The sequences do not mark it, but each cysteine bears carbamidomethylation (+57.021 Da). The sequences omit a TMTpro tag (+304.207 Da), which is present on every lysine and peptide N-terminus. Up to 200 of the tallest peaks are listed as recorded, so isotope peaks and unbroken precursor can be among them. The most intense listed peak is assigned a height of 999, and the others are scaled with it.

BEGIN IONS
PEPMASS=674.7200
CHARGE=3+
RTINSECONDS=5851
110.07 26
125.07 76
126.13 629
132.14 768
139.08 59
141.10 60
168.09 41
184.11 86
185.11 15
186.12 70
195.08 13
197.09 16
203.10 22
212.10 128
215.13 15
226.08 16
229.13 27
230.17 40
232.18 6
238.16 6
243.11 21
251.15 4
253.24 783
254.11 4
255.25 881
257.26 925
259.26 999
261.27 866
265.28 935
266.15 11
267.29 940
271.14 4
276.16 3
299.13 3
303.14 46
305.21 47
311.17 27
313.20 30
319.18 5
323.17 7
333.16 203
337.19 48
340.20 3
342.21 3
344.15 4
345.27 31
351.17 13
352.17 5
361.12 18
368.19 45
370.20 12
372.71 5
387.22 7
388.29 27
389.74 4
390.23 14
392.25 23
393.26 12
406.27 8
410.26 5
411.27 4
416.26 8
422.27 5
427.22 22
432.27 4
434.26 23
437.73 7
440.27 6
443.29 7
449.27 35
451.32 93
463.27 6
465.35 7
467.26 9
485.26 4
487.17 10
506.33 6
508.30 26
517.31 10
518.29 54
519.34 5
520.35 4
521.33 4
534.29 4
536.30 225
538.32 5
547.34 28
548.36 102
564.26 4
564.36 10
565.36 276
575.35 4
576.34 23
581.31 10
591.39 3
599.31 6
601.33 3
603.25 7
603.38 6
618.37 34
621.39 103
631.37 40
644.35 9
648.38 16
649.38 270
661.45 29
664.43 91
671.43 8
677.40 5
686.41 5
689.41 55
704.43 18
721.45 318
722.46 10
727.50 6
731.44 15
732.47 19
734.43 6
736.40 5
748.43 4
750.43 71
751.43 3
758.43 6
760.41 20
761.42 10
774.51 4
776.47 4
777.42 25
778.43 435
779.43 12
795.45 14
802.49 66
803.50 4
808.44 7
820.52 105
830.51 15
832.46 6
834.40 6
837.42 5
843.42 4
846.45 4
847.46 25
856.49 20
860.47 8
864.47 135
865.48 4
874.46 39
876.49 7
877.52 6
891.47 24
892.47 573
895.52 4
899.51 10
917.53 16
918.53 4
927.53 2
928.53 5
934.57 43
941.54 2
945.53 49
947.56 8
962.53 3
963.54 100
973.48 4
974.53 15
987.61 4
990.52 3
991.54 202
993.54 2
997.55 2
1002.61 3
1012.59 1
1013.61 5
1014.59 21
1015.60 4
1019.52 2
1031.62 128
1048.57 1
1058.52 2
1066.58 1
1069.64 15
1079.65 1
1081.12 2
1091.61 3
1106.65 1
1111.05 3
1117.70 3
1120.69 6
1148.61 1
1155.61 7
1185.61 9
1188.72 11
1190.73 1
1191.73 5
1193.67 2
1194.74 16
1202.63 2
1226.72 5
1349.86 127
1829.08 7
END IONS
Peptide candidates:
#1 SGSLENVPNVGVNK: 99%
Mods: only the fixed ones
Elemental formula: C75[13C]14H150N20[15N]4O28
Calculated monoisotopic mass: 2021.1402 Da
Error: -1.0 ppm
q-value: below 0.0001
Species: Cricetulus griseus
Observed mass: 2021.138 Da
Order taken from the database: none
Peak assignments: 126.13 = reporter ion; 132.14 = reporter ion; 305.21 = whole tag; 311.17 = NVP internal; 368.19 = PNVG internal; 392.25 = b1; 449.27 = b2; 451.32 = y1; 467.26 = PNVGV internal; 508.30 = a3; 518.29 = b3-H2O; 536.30 = b3; 565.36 = y2; 621.39 = a4; 631.37 = b4-H2O; 649.38 = b4; 664.43 = y3; 704.43 = y4-NH3; 721.45 = y4; 722.46 = y4+i; 750.43 = a5; 751.43 = a5+i; 760.41 = b5-H2O; 778.43 = b5; 779.43 = b5+i; 820.52 = y5; 864.47 = a6; 865.48 = a6+i; 874.46 = b6-H2O; 892.47 = b6; 917.53 = y6-NH3; 934.57 = y6; 963.54 = a7; 991.54 = b7; 1014.59 = y7-NH3; 1015.60 = y7-NH3+i; 1031.62 = y7; 1185.61 = b9-NH3; 1202.63 = b9

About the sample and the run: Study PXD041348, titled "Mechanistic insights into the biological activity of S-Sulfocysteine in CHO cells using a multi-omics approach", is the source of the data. The sample originates from Cricetulus griseus. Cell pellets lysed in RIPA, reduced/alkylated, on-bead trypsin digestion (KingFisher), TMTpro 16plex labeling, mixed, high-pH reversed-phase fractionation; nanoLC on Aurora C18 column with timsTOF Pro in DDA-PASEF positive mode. Experimental condition: run type: fraction series; strain: CHO-K1 GS; material: cells; extract: tryptic peptides, high pH reversed-phase fraction; fraction: fraction 3. Protein cleavage by trypsin. The mass spectrometer used for acquisition was timsTOF Pro.